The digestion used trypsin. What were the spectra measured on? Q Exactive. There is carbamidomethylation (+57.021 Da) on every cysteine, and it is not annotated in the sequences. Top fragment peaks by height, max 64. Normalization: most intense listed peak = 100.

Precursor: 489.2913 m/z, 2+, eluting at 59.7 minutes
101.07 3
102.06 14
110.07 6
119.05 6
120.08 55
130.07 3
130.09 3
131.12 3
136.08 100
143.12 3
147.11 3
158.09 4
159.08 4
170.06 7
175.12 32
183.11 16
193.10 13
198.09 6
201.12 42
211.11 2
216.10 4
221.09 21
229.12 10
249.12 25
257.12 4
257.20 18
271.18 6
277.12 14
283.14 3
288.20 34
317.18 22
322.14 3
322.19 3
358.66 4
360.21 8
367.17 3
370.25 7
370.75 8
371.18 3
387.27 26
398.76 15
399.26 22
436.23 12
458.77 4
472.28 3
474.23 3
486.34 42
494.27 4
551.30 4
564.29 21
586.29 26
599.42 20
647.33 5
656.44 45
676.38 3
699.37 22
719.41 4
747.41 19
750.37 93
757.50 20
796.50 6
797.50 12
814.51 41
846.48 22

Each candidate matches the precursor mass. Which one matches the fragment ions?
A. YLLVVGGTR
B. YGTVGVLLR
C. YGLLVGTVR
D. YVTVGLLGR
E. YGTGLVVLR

Final answer: E, YGTGLVVLR. How many b and y ions match? 2 for A, 7 for B, 4 for C, 2 for D and 10 for E.

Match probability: 99%
Peak identities: immonium Y 136.08, y1-NH3 158.09, internal-GT 159.08, y1 175.12, a2 193.10, internal-GTG-H2O 198.09, internal-GTG 216.10, b2 221.09, y2-NH3 271.18, y2 288.20, b3 322.14, y3-NH3 370.25, y3 387.27, y8-H2O++ 398.76, b5-H2O 474.23, y4 486.34, y5 599.42, y6 656.44, y7 757.50, y8-H2O 796.50, y8 814.51